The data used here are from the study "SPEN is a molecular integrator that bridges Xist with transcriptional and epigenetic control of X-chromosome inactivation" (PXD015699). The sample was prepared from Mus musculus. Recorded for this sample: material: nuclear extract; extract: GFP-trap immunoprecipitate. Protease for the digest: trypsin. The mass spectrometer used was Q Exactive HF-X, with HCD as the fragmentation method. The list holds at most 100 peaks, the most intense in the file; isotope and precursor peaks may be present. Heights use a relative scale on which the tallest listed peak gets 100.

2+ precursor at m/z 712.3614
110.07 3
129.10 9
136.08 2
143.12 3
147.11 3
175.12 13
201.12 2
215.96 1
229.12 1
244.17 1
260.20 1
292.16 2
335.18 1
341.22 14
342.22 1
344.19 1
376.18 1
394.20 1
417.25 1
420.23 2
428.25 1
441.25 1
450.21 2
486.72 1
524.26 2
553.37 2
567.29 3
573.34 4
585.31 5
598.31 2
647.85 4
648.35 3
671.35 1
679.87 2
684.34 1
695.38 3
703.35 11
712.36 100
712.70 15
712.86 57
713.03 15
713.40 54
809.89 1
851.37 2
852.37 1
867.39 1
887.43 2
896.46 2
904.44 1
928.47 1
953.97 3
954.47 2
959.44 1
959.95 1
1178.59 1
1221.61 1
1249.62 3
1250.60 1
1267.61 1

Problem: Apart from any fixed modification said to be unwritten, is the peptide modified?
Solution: Nope.

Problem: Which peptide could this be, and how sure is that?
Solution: EVYKSEDRLER [99%]

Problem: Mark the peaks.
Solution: Imm-Y = 136.08, y1 = 175.12, a2 = 201.12, b2 = 229.12, y3 = 417.25, y4 = 573.34, y9(2+) = 598.31, y10(2+) = 647.85, y10(2+) M+1 = 648.35, y5-NH3 = 671.35, prec-H2O(2+) = 703.35, prec(2+) = 712.36, prec(2+) M+1 = 712.86, b7 = 851.37, b7 M+1 = 852.37, y7-NH3 = 887.43, y7 = 904.44, y9-NH3 = 1178.59, a10 = 1221.61, b10 = 1249.62

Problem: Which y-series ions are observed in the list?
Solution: y1, y3, y4, y7, y9 and y10.

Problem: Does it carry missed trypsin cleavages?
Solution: The count is 2, after K4 and R8.

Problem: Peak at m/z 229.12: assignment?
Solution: Identity of m/z 229.12: b2 - the first 2 residues (EV), charge 1+.